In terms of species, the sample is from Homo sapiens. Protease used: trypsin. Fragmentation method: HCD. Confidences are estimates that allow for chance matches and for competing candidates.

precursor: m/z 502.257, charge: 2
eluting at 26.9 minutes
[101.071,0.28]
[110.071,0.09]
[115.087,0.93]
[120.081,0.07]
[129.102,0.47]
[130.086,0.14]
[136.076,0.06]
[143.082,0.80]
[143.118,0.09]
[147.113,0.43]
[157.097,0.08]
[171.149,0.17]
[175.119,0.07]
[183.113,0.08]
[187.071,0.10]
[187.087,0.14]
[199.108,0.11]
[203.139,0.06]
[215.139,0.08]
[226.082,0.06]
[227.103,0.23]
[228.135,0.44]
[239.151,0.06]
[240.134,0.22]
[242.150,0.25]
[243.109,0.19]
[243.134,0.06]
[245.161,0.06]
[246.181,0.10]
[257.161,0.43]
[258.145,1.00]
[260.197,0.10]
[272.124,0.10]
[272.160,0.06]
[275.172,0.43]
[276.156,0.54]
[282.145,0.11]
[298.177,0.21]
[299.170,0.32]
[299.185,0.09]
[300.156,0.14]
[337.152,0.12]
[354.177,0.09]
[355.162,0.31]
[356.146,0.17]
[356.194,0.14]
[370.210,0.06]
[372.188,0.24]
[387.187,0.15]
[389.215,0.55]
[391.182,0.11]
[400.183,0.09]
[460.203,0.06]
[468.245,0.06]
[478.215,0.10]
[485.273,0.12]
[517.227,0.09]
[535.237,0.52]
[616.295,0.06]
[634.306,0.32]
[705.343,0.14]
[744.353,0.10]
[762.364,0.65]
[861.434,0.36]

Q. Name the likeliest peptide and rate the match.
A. (carb)-VVGAVGSDEK
Conf.: 99%

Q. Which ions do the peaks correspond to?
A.
ion	m/z
a1	115.09
y1-18	129.10
y1-17	130.09
b1	143.08
y1	147.11
internal VG	157.10
internal VGA	228.14
b2	242.15
y2-18	258.15
y2	276.16
b3	299.17
b4	370.21
y3	391.18
y4-18	460.20
y4	478.22
y5-18	517.23
y5	535.24
y6-18	616.30
y6	634.31
y7	705.34
y8-18	744.35
y8	762.36
y9	861.43